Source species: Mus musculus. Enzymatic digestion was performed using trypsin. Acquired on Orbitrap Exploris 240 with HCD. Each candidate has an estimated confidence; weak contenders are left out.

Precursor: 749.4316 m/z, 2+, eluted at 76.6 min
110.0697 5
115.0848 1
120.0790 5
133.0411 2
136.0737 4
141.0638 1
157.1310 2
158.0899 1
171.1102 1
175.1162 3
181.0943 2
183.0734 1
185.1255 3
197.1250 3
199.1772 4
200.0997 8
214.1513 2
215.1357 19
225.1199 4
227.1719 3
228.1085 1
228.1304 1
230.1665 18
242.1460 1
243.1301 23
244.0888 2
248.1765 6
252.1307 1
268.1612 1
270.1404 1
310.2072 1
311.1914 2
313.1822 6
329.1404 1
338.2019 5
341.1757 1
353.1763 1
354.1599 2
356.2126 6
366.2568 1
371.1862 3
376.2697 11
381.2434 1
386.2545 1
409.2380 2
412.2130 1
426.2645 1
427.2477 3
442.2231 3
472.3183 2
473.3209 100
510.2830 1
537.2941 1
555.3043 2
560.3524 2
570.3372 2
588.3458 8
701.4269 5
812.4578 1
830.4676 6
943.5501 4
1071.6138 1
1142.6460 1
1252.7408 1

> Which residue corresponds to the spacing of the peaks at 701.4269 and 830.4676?
Gap: 129.0407 | Match: glutamate (E) | Residue mass: 129.0426

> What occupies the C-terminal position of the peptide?
Lysine (K).

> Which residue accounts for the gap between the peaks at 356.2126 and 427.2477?
The gap amounts to 71.0351; the matching residue is alanine (A) at residue mass 71.0371.

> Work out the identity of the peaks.
y(1): 376.27
y(2): 473.32
y(3): 588.35
y(4): 701.43
y(5): 830.47
y(6): 943.55
y(7): 1071.61
y(8): 1142.65
b(2): 243.13
b(3): 356.21
b(4): 427.25
b(5): 555.30
y(3)-H2O: 570.34
y(5)-H2O: 812.46
b(2)-H2O: 225.12
b(3)-H2O: 338.20
b(4)-H2O: 409.24
b(5)-H2O: 537.29
a(2): 215.14
int IA-CO: 157.13
int IA: 185.13
int LI-CO: 199.18
int AQ: 200.10
int QL-CO: 214.15
int LI: 227.17
int QL: 242.15
int IAQ: 313.18
int QLE-H2O: 353.18
int QLE: 371.19
int LIAQ: 426.26
int AQLE: 442.22
cleaved tag: 230.17

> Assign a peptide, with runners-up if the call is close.
ELIAQLELDPK(+229.16)
Est. probability: 99%

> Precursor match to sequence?
Taking 749.4399 as the calculated m/z, the error equals -11.1 ppm.